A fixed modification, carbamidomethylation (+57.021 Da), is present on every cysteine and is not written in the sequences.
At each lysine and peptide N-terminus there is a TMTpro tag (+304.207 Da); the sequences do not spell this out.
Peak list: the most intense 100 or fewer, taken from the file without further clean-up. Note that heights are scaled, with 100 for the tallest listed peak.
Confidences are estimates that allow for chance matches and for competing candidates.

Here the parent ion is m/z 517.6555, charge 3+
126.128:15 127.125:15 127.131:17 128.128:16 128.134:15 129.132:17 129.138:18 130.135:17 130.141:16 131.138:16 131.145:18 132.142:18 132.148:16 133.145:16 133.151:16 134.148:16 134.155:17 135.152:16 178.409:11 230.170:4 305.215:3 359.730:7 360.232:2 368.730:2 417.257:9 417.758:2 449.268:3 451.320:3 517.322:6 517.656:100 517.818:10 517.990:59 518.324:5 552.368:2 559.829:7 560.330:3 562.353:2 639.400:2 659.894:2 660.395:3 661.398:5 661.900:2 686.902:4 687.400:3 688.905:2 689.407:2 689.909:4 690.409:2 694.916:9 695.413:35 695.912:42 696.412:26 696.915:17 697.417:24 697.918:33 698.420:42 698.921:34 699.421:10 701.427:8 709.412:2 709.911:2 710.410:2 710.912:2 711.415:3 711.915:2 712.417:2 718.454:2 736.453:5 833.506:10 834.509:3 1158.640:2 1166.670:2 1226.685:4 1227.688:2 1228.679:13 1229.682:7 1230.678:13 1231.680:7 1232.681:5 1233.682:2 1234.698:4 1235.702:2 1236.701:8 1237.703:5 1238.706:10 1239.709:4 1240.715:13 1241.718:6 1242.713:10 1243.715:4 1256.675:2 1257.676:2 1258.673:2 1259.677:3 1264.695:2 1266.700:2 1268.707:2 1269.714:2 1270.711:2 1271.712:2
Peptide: GSLRPPSTK
Estimated probability: 90%
Lower-ranked matches: none close
Modified residues: only the fixed ones | Calculated monoisotopic mass: 1549.9437 Da | Error: +0.6 ppm | Matched intensity: 51% | Cleavages seen: 7 of 8 | Taxon: Homo sapiens | Observed mass: 1549.945 Da
Identified fragments: y1 = 451.32, y2 = 552.37, y3 = 639.40, y4 = 736.45, y4++ = 368.73, y5 = 833.51, y5++ = 417.26, b2 = 449.27, b3 = 562.35, b4 = 718.45, b4++ = 359.73, b4-NH3 = 701.43, precursor+++ = 517.66, tag ion = 305.22, tag reporter = 126.13, tag reporter = 127.13, tag reporter = 127.13, tag reporter = 128.13, tag reporter = 128.13, tag reporter = 129.13, tag reporter = 129.14, tag reporter = 130.14, tag reporter = 130.14, tag reporter = 131.14, tag reporter = 131.15, tag reporter = 132.14, tag reporter = 132.15, tag reporter = 133.15, tag reporter = 133.15, tag reporter = 134.15, tag reporter = 134.16, tag reporter = 135.15, b4++ M+1 = 360.23, y5++ M+1 = 417.76, precursor+++ M+1 = 517.99, precursor+++ M+2 = 518.32, y5 M+1 = 834.51

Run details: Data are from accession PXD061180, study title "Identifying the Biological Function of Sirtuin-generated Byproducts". Species: Homo sapiens. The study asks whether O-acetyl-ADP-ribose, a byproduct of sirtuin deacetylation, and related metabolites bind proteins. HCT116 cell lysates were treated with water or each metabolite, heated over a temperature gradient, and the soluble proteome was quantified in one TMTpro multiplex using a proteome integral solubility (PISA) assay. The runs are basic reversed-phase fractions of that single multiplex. Conditions of this sample: strain: HCT116; material: cell lysate; extract: soluble fraction after 48-58 °C heat gradient; multiplexed treatments: water control, O-acetyl-ADP-ribose, ADP-ribose, nicotinamide, NAD, AMP (1 mM each). Enzyme: trypsin. Fragment spectra were generated by HCD and measured on Orbitrap Fusion Lumos.